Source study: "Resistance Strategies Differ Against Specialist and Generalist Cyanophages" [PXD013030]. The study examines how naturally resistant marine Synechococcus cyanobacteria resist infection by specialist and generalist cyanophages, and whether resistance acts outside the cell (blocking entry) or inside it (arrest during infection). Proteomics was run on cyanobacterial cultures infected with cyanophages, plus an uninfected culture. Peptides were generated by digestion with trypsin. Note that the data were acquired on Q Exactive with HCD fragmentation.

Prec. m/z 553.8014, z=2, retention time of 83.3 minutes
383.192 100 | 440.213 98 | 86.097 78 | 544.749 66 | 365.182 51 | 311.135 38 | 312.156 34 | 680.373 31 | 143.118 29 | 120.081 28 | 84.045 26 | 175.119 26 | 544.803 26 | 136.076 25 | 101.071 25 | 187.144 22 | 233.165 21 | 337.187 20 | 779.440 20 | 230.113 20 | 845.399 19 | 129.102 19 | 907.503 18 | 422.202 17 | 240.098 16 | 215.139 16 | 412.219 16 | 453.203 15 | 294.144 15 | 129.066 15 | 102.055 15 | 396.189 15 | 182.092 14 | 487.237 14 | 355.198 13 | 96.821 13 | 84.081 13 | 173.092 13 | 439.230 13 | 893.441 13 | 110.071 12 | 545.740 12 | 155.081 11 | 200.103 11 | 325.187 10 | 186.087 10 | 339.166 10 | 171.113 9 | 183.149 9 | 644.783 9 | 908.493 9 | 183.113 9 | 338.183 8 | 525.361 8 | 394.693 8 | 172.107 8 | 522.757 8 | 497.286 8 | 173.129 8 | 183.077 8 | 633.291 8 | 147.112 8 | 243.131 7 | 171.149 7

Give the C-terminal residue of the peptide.
R, arginine.

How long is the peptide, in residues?
Peptide length = 9 residues.

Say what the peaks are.
m/z 175.12: y1 +R
m/z 338.18: y2 +Y
m/z 439.23: y3 +T
m/z 680.37: y5 +QL
m/z 779.44: y6 +V
m/z 907.50: y7 +Q
m/z 200.10: b2 +QA
m/z 422.20: y3-17
m/z 182.09: b2-18
m/z 183.08: b2-17
m/z 311.14: b3-17
m/z 101.07: a1
m/z 172.11: a2
m/z 84.05: immonium Q-17
m/z 86.10: immonium L/I
m/z 136.08: immonium Y

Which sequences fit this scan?
QAQVQLTYR
Assignment confidence: confident